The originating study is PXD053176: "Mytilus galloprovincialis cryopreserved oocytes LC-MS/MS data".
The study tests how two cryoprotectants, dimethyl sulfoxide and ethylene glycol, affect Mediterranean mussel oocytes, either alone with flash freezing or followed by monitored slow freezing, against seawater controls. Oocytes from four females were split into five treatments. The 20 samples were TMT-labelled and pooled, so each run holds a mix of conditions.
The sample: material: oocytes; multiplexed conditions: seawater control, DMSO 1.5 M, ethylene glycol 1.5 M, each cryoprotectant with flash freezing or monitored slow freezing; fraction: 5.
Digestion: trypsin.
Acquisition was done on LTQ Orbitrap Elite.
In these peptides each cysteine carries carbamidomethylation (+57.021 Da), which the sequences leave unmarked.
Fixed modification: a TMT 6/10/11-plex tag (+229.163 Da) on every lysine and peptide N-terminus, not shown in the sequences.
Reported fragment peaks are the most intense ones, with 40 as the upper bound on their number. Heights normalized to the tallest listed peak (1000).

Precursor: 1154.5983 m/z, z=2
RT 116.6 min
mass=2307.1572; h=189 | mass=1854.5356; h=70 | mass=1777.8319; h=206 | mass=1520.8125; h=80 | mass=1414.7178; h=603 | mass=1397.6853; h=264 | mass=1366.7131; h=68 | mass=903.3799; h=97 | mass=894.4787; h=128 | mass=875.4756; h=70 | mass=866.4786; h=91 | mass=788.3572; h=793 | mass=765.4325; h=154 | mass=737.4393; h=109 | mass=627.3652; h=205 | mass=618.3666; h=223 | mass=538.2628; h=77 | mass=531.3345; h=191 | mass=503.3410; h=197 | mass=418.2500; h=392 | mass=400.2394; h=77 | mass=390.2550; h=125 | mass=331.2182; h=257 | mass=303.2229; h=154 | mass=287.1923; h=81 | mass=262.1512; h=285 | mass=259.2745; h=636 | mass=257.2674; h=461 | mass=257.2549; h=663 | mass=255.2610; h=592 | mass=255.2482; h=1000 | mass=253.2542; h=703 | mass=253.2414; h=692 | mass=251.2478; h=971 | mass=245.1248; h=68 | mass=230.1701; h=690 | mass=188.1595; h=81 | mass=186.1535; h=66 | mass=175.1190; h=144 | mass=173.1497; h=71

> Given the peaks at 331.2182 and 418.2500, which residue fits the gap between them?
Observed difference: 87.0318. Matching residue: serine (S). Residue mass: 87.0320.

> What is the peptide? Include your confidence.
TSISFEPGKDYSFESR [very strong]

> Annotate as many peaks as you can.
175.12 y1 | 230.17 cleaved tag | 245.12 y2-NH3 | 262.15 y2 | 303.22 a1 | 331.22 b1 | 390.26 a2 | 400.24 b2-H2O | 418.25 b2 | 503.34 a3 | 531.33 b3 | 538.26 y4 | 618.37 b4 | 627.37 internal-PGKD | 737.44 a5 | 765.43 b5 | 788.36 y6 | 866.48 a6 | 894.48 b6 | 903.38 y7 | 1397.69 y10-NH3 | 1414.72 y10

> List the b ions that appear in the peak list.
b1, b2, b3, b4, b5 and b6.

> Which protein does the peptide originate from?
Vitellinogen open beta-sheet domain-containing protein (MGAL_10B011716, A0A8B6HL13), residues 418 to 433; the same sequence is also encoded elsewhere (other genes: 2).

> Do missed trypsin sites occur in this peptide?
The enzyme failed to cut after K9, giving a count of 1.